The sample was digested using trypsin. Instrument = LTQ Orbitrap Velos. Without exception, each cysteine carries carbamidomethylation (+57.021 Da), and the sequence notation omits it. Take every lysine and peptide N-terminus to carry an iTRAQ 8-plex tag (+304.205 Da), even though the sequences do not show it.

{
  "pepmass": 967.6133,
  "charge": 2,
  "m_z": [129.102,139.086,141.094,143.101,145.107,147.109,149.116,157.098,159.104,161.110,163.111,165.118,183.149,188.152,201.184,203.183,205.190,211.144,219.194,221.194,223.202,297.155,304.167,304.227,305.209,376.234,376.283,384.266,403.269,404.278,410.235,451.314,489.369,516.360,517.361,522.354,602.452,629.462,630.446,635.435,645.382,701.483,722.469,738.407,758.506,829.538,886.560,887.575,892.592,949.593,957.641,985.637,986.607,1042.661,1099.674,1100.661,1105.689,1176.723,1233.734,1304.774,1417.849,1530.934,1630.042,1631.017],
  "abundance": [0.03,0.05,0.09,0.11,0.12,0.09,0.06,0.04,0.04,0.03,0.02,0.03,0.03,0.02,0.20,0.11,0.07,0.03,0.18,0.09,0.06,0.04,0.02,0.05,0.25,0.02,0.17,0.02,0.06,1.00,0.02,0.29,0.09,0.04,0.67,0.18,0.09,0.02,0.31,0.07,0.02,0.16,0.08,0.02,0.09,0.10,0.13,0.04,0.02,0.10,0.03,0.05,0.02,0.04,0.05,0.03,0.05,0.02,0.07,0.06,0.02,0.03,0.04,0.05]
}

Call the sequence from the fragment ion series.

The neutral mass calculated from the precursor m/z 967.6133 and charge 2+ is 1933.212 Da.

Here is the y series, read from the C-terminus and starting from water plus a proton (19.018):
y1 451.314: +432.296 = K(+304.21)
y2 522.354: +71.040 = A
y3 635.435: +113.081 = L/I
y4 722.469: +87.034 = S
y? 949.593: +227.124 = a mass that would fit A + R, or L/I + N, or Q + V
y? 1105.689: +156.096 = a mass that would fit R, or G + V
y? 1176.723: +71.034 = A
y? 1233.734: +57.011 = G
y? 1304.774: +71.040 = A
y? 1417.849: +113.075 = L/I
y? 1530.934: +113.085 = L/I
Difference between MH+ and the last y ion: 403.29 = V with the terminal +304.21

b series, reading in from the N-terminus, initial value a proton (1.007):
b1 404.278: +403.271 = V with the terminal +304.21
b2 517.361: +113.083 = L/I
b3 630.446: +113.085 = L/I
b4 701.483: +71.037 = A
b5 758.506: +57.023 = G
b6 829.538: +71.032 = A
b7 886.560: +57.022 = G
b8 985.637: +99.077 = V
b9 1042.661: +57.024 = G
b10 1099.674: +57.013 = G

Given the precursor mass, the b ion at 1099.674 and the y ion at 722.469 break bonds that are 113.08 apart: L/I

It matches VLIAGAGVGGLSLAK, which is 1933.219 Da by calculation. These steps cannot tell L from I.

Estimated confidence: 99%
Labelled peaks: 451.314 y1 +K; 522.354 y2 +A; 635.435 y3 +L; 722.469 y4 +S; 949.593 y7 +GGL; 1105.689 y9 +GV; 1176.723 y10 +A; 1233.734 y11 +G; 1304.774 y12 +A; 1417.849 y13 +I; 1530.934 y14 +L; 404.278 b1 +V; 517.361 b2 +L; 630.446 b3 +I; 701.483 b4 +A; 758.506 b5 +G; 829.538 b6 +A; 886.560 b7 +G; 985.637 b8 +V; 1042.661 b9 +G; 1099.674 b10 +G; 376.283 a1; 489.369 a2; 602.452 a3; 957.641 a8; 129.102 GV-CO internal; 157.098 GV internal; 305.209 whole tag